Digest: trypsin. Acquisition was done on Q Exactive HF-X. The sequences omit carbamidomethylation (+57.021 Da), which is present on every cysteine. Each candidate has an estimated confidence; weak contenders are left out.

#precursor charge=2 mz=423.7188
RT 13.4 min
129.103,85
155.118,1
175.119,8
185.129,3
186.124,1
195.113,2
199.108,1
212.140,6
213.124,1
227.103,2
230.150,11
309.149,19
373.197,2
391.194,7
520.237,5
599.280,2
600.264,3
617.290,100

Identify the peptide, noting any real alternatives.
TKPESER, 99%

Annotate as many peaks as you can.
175.12 y(1) +R
391.19 y(3) +SE
520.24 y(4) +E
617.29 y(5) +P
309.15 y(5)^2
373.20 y(6)^2 +K
230.15 b(2) +TK
599.28 y(5)-H2O
600.26 y(5)-NH3
212.14 b(2)-H2O
213.12 b(2)-NH3
199.11 int PE-CO
227.10 int PE

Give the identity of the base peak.
For m/z 617.290, the assignment is y(5): the last 5 residues (PESER), charge 1+.